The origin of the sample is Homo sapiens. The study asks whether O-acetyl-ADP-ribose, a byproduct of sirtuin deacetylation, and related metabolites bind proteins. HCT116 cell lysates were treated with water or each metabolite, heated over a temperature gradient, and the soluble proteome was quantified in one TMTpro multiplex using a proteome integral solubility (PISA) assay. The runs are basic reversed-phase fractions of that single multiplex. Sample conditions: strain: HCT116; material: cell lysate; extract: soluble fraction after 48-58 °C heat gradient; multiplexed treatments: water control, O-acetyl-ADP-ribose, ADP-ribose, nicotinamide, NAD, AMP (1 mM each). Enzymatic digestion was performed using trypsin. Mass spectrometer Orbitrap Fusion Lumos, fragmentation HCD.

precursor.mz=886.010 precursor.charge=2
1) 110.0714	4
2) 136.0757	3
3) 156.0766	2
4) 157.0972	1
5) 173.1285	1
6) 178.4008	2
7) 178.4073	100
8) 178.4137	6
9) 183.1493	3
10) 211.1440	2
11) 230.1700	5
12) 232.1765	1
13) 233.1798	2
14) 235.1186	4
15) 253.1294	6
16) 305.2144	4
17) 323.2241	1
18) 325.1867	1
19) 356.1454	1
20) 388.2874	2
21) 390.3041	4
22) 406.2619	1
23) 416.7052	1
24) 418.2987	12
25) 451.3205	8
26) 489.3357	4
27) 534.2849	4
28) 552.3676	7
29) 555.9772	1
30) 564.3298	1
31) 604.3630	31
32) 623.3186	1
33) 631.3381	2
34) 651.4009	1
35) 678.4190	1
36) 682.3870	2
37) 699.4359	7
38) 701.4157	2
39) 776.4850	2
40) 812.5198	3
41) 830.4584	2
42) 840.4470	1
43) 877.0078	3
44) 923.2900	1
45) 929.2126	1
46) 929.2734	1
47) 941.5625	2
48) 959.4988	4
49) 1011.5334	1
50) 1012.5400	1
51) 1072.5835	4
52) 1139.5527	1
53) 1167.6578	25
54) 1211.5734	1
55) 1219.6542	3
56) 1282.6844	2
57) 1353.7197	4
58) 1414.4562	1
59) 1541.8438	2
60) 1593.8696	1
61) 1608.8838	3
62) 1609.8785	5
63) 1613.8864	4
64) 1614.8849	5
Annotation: 604.3630 b3, 1167.6578 y7, 418.2987 b1, 451.3205 y1, 699.4359 y3, 552.3676 y2, 489.3357 b2, 305.2144 intact tag, 1353.7197 y9, 390.3041 a1, 1072.5835 b7, 959.4988 b6, 1219.6542 b8, 812.5198 y4, 877.0078 p-H2O++, 941.5625 y5, 1282.6844 y8, 830.4584 b5, 701.4157 b4, 356.1454 internal-PEE
Top hit: [TMTpro]-IADPEELFTK[TMTpro] - very high, 99%
PTMs: a TMTpro tag on the N-terminus and a TMTpro tag on K10
Elemental formula: C69[13C]14H133N13[15N]4O24
Calculated mass: 1770.0060 Da
Matched intensity: 40%
Bond coverage: 9 of 9
Protein: Serine/threonine-protein kinase 26 (STK26, Q9P289)
Position in protein: 17-26
Measured neutral mass: 1770.005 Da
Cleavage: one end was not made by the enzyme